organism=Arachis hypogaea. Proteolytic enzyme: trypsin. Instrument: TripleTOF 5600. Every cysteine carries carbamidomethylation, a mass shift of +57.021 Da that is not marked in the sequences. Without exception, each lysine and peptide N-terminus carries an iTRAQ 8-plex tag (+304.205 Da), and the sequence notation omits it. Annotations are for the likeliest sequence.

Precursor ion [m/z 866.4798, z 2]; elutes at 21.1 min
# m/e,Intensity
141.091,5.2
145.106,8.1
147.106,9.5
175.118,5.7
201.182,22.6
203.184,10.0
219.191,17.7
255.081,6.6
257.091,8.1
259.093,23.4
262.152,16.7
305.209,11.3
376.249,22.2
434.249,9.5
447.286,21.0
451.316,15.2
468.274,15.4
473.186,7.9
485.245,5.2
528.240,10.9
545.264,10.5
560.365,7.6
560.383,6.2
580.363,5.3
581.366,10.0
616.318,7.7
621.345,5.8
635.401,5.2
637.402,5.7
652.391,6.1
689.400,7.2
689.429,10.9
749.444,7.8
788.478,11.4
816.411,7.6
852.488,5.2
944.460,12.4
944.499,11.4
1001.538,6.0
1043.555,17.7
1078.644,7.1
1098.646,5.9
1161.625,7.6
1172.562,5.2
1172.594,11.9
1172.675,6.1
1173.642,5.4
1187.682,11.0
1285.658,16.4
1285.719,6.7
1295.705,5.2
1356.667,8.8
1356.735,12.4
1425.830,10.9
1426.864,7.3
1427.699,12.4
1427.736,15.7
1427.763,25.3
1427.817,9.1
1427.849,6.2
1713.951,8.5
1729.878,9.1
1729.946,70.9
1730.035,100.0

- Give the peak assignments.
  175.118 = y1, 262.152 = y2, 545.264 = y5, 816.411 = y8, 1043.555 = y11, 1172.594 = y12, 1285.658 = y13, 1356.735 = y14, 376.249 = b1, 447.286 = b2, 560.365 = b3, 689.400 = b4, 788.478 = b5, 1187.682 = b10, 528.240 = y5-NH3, 1098.646 = b9-H2O, 305.209 = cleaved tag

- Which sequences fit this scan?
  AALEVGASLAPGESR
Est. probability: 99%
Runners-up: -

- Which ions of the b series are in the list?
  b1, b2, b3, b4, b5 and b10.